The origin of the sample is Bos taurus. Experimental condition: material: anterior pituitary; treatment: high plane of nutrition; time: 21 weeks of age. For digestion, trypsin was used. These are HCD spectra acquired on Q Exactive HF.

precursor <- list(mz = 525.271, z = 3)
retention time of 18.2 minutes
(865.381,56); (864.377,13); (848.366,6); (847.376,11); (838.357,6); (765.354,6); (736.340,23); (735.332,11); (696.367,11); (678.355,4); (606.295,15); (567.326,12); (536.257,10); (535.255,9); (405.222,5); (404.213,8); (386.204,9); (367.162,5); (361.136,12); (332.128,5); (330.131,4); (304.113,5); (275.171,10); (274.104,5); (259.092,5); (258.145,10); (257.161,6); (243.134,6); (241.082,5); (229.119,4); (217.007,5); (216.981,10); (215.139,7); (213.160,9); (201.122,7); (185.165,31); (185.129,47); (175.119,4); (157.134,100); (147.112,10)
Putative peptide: INHAAEELETYRK
Estimated confidence: high
Mods: none
Theoretical neutral mass: 1572.7896 Da
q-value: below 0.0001
Order not shown by the fragments: I1-E7, T10-R12
Assigned peaks: 147.112 -> y1+; 567.326 -> y4+; 678.355 -> y5-H2O+; 696.367 -> y5+; 765.354 -> b7+
Apparently also in the isolation window: ALEEAMEQK/2 at m/z 524.75, with 185.129 -> b2+; 275.171 -> y2+; 404.213 -> y3+; 535.255 -> y4+; 606.295 -> y5+; 735.332 -> y6+; 864.377 -> y7+